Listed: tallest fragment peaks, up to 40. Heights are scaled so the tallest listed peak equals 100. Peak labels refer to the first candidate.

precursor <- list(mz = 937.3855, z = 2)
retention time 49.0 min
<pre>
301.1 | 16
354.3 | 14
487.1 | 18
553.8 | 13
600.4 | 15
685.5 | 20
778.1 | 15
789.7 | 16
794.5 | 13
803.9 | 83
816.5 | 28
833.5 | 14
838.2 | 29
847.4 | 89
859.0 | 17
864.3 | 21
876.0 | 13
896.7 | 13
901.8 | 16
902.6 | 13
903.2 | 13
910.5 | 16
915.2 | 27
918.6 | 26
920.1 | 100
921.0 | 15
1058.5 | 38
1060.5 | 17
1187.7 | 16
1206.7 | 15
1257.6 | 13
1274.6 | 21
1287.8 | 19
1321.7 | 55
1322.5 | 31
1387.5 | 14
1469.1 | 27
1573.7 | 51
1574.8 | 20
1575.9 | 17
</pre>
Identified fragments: 1058.5 = y8; 1187.7 = y9 +E; 1274.6 = y10 +S; 1387.5 = y11 +I; 1573.7 = y13 +AD; 301.1 = b2 +HY; 487.1 = b4 +AD; 600.4 = b5 +I; 816.5 = b7 +SE; 1206.7 = b10 +DQF; 1321.7 = b11 +D; 1257.6 = y10-NH3; 685.5 = y11-H2O 2+; 354.3 = b3-H2O; 1322.5 = b11 isotope; 1574.8 = y13 isotope
Potential peptides:
1) HYADISEDQFDFHSY (prob. 99%)
Formula: C85H108N20O29; Calculated monoisotopic mass: 1872.7591 Da; Error: -1.4 ppm; Intensity explained: 37%; Backbone bonds with an ion: 7 of 14; Measured neutral mass: 1872.756 Da

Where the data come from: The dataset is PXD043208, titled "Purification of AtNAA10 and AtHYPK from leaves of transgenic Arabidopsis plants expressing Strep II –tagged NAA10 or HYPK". Sample from Arabidopsis thaliana. Recorded for this sample: material: leaf; time: 6 weeks after germination; medium: soil, short-day; extract: Strep-Tactin XT affinity pull-down eluate. Digestion was done with trypsin. The measurements used Q Exactive HF as the mass spectrometer and CID for fragmentation. Fragment m/z values are accurate only to about 0.5.